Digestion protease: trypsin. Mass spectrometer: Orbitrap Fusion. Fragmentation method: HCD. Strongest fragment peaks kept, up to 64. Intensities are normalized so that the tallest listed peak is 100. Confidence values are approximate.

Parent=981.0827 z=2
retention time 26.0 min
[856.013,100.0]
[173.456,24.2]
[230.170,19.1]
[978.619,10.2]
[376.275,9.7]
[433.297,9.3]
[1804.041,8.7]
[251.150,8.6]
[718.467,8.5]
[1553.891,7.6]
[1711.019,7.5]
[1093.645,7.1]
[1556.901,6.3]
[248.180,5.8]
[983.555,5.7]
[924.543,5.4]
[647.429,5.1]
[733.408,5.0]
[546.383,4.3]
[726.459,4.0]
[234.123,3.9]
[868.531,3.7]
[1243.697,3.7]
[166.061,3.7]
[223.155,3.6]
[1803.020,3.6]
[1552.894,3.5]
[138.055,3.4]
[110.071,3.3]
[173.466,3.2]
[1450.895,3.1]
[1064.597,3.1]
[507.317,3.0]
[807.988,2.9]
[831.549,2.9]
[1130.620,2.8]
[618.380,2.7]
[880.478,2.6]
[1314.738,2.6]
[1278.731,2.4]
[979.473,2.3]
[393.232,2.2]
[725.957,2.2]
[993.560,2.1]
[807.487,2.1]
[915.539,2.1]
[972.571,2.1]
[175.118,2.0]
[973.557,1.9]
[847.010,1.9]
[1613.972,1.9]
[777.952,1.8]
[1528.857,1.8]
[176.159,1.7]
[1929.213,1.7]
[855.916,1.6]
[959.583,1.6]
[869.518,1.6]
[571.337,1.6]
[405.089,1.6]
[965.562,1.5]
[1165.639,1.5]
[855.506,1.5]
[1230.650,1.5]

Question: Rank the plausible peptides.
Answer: LHPYK(+229.16)DFIATLGK(+229.16), probability 99%

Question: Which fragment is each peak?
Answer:
  376.275 y1
  433.297 y2
  546.383 y3
  647.429 y4
  718.467 y5
  831.549 y6
  978.619 y7
  1093.645 y8
  1450.895 y9
  725.957 y9(2+)
  1613.972 y10
  807.487 y10(2+)
  1711.019 y11
  856.013 y11(2+)
  924.543 y12(2+)
  251.150 b2
  868.531 b5
  983.555 b6
  1130.620 b7
  1243.697 b8
  1314.738 b9
  847.010 y11-H2O(2+)
  915.539 y12-H2O(2+)
  223.155 a2
  972.571 precursor-NH3(2+)
  618.380 internal-PYK(+229.16)
  733.408 internal-PYK(+229.16)D
  880.478 internal-PYK(+229.16)DF
  993.560 internal-PYK(+229.16)DFI
  110.071 imm H
  230.170 tag ion
  807.988 y10(2+) iso1

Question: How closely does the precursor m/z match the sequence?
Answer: Taking 981.0849 as the calculated m/z, the error equals -2.2 ppm.